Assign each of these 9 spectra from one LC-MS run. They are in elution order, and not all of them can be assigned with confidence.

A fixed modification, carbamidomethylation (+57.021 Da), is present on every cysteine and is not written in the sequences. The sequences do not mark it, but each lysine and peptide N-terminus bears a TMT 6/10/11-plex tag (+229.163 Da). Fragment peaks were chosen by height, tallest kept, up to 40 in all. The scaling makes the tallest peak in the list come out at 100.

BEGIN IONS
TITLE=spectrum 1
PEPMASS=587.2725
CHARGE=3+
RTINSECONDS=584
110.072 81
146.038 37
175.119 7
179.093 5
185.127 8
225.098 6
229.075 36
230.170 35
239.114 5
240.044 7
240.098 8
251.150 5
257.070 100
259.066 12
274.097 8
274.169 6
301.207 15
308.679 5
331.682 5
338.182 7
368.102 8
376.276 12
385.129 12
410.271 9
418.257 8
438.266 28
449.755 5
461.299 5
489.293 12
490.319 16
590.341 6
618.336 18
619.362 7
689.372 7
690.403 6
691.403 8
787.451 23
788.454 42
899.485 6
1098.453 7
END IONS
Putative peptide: AHHSS[Dehydrated]QEMSSEYR
Match confidence: speculative
Not ruled out: AHHSSQEMSS[Dehydrated]EYR - speculative; AHHSSQEMS[Dehydrated]SEYR - speculative
Assigned peaks, assuming the first: H immonium at 110.072, whole tag at 230.170, b2 at 438.266, b1 at 301.207, a2 at 410.271, y1 at 175.119, y9 at 1098.453, y2 at 338.182, b4++ at 331.682

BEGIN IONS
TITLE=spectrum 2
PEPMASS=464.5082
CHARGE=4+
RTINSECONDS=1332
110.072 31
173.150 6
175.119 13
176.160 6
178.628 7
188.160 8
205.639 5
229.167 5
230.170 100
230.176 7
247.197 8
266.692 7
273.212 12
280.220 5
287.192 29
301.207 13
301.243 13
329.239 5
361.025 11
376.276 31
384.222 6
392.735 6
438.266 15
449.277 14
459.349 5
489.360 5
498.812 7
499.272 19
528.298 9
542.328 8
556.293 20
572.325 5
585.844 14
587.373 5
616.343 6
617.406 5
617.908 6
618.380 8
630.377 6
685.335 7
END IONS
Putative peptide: GPN[Deamidated]GESSVIHDRK
Match confidence: firm
Not ruled out: none
Assigned peaks: whole tag at 230.170, y1 at 376.276, H immonium at 110.072, b1 at 287.192, b4 at 556.293, b3 at 499.272, y8++ at 585.844, y5++ at 449.277, a4 at 528.298, y7++ at 542.328, y2++ at 266.692, y6++ at 498.812, b5 at 685.335, y4-NH3++ at 384.222, y4++ at 392.735, y3-NH3 at 630.377

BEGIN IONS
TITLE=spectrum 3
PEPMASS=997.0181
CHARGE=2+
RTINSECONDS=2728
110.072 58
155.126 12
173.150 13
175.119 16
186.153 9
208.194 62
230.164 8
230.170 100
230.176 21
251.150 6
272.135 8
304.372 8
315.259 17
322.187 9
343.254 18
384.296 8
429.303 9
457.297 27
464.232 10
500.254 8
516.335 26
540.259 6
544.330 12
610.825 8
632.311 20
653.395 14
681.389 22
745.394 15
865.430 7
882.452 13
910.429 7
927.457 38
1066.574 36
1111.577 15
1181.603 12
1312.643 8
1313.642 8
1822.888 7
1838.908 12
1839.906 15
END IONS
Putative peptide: LNSHMN[Deamidated]ALHLGSQANR
Match confidence: firm
Not ruled out: none
Assigned peaks: whole tag at 230.170, H immonium at 110.072, b6 at 927.457, y10 at 1066.574, b2 at 457.297, a3 at 516.335, b4 at 681.389, y6 at 632.311, b1 at 343.254, a1 at 315.259, y1 at 175.119, b8 at 1111.577, y7 at 745.394, a4 at 653.395, y8 at 882.452, y11 at 1181.603, b3 at 544.330, a2 at 429.303, internal ALH at 322.187, y12 13C at 1313.642, y12 at 1312.643, y2-NH3 at 272.135, y8-NH3 at 865.430, b6-NH3 at 910.429, internal LH at 251.150

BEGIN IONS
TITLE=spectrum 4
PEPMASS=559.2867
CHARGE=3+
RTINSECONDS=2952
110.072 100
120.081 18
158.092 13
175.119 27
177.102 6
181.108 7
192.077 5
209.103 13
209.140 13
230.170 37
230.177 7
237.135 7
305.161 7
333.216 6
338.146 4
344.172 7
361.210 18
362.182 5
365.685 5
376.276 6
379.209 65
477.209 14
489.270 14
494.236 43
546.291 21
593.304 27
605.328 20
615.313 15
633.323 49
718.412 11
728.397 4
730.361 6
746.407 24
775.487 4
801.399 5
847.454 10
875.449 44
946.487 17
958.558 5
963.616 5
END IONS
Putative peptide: MQGSLEAHVN[Deamidated]GFR
Match confidence: firm
Not ruled out: none
Assigned peaks: H immonium at 110.072, y3 at 379.209, b4 at 633.323, b6 at 875.449, y4 at 494.236, whole tag at 230.170, y5 at 593.304, y1 at 175.119, b5 at 746.407, b3 at 546.291, a4 at 605.328, b1 at 361.210, F immonium at 120.081, b7 at 946.487, b4-H2O at 615.313, b2 at 489.270, y4-NH3 at 477.209, internal AH at 209.103, internal HV-CO at 209.140, y1-NH3 at 158.092, a5 at 718.412, a6 at 847.454, internal AH-CO at 181.108, y2-NH3 at 305.161, internal HV at 237.135, a1 at 333.216, y6 at 730.361, y3-NH3 at 362.182, y6++ at 365.685, y7 at 801.399, b5-H2O at 728.397, internal EAH at 338.146

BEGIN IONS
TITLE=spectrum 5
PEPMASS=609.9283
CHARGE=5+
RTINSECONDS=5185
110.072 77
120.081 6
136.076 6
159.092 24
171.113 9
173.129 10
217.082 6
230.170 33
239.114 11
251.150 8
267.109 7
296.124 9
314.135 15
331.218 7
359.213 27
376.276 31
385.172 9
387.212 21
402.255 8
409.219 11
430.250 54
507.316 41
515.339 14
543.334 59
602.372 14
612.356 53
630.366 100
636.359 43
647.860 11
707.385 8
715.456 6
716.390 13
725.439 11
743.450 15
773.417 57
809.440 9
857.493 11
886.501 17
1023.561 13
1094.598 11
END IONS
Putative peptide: EALSINPTDAWSVHTVAHIHEMK via the M+1 peak
Match confidence: firm
Not ruled out: none
Assigned peaks: b4 at 630.366, H immonium at 110.072, b3 at 543.334, y4 at 773.417, b2 at 430.250, b4-H2O at 612.356, y3 at 636.359, y2 at 507.316, whole tag at 230.170, y1 at 376.276, b1 at 359.213, W immonium at 159.092, y4++ at 387.212, y5 at 886.501, b5 at 743.450, internal PTD at 314.135, a4 at 602.372, a3 at 515.339, y6 at 1023.561, y10++ at 716.390, y7 at 1094.598, b5-H2O at 725.439, internal HTVA at 409.219, y9++ at 647.860, internal HT at 239.114, b6 at 857.493, internal PTD-H2O at 296.124, internal VA at 171.113, internal PTDA at 385.172, y12++ at 809.440, a2 at 402.255, y10-H2O++ at 707.385, internal HI at 251.150, a1 at 331.218, internal HE at 267.109, internal TD at 217.082, a5 at 715.456

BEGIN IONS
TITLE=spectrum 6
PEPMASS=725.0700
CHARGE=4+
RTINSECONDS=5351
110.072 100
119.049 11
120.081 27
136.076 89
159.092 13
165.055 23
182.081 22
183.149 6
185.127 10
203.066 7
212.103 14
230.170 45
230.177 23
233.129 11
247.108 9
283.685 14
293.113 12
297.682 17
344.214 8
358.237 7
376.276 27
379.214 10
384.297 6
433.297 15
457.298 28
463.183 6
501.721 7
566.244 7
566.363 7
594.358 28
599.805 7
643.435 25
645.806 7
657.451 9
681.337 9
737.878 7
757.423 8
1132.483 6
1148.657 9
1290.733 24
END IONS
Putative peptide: NLHYFN[Deamidated]SDSFASHPNYPYSDEY
Match confidence: speculative
Not ruled out: NLHYFNSDSFASHPN[Deamidated]YPYSDEY - speculative
Assigned peaks, assuming the first: H immonium at 110.072, Y immonium at 136.076, whole tag at 230.170, b3 at 594.358, b2 at 457.298, F immonium at 120.081, y1 at 182.081, b3++ at 297.682, internal PN at 212.103, y2-H2O at 293.113, b4++ at 379.214, b4 at 757.423, b1 at 344.214, internal N[Deamidated]S at 203.066, b9-H2O++ at 645.806, a3 at 566.363, internal PYSD at 463.183

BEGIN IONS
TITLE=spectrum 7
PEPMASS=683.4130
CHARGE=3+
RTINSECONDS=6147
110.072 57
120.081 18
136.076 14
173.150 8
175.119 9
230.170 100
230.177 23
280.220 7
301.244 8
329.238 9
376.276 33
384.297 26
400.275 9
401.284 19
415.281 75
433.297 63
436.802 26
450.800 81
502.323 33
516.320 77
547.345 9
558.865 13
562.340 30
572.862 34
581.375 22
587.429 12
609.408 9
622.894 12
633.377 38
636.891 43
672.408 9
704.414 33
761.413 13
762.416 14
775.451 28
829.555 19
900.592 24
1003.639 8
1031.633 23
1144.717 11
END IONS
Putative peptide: KLEAMLQAAAEGK via the M+1 peak
Match confidence: firm
Not ruled out: none
Assigned peaks: whole tag at 230.170, b4++ at 450.800, b5++ at 516.320, b3++ at 415.281, y2 at 433.297, b7++ at 636.891, y4 at 633.377, b6++ at 572.862, y1 at 376.276, y5 at 704.414, y3 at 562.340, y6 at 775.451, b4 at 900.592, b5 at 1031.633, b3 at 829.555, b1 at 587.429, b6 at 1144.717, b8++ at 672.408, a5 at 1003.639

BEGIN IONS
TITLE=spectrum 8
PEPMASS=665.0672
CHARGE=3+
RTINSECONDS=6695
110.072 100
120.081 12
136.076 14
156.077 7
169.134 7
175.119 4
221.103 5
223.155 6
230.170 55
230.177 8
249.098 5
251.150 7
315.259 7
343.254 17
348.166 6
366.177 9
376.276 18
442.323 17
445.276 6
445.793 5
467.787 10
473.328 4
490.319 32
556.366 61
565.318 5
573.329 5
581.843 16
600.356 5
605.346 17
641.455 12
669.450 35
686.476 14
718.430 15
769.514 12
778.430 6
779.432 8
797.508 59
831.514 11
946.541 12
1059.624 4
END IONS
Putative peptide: LVNLQHLDLLN[Deamidated]NK
Match confidence: firm
Not ruled out: none
Assigned peaks: H immonium at 110.072, b3 at 556.366, b5 at 797.508, whole tag at 230.170, b4 at 669.450, y2 at 490.319, y1 at 376.276, y3 at 605.346, b1 at 343.254, b2 at 442.323, b8++ at 581.843, y4 at 718.430, a4 at 641.455, y6 at 946.541, a5 at 769.514, y5 at 831.514, b6++ at 467.787, internal HLD at 366.177, internal HL at 251.150, a1 at 315.259, internal HL-CO at 223.155, b8-NH3++ at 573.329, y7 at 1059.624

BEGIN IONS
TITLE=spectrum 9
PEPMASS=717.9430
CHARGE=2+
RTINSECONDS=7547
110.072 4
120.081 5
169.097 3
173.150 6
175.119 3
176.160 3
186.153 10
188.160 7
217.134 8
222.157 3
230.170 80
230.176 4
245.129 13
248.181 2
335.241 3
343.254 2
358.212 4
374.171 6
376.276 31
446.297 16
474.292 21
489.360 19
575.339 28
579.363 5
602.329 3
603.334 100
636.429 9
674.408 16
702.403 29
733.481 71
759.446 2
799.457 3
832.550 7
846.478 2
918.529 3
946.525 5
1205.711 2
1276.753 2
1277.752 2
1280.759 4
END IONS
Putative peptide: PFEVPFLK
Match confidence: firm
Not ruled out: none
Assigned peaks: b3 at 603.334, whole tag at 230.170, y4 at 733.481, y1 at 376.276, b4 at 702.403, a3 at 575.339, b2 at 474.292, y2 at 489.360, a2 at 446.297, a4 at 674.408, internal PF at 245.129, y3 at 636.429, internal PF-CO at 217.134, y5 at 832.550, b6 at 946.525, F immonium at 120.081, internal PFL at 358.212, a6 at 918.529, b5 at 799.457

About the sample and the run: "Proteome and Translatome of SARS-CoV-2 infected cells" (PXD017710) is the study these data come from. The sample was sourced from Homo sapiens. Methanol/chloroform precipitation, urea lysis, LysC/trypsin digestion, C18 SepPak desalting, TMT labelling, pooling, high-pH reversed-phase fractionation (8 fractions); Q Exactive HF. Conditions of this sample: run type: fraction series; material: cells; fraction: 7. Peptides were generated by digestion with trypsin. The mass spectrometer used was Q Exactive HF, with HCD as the fragmentation method.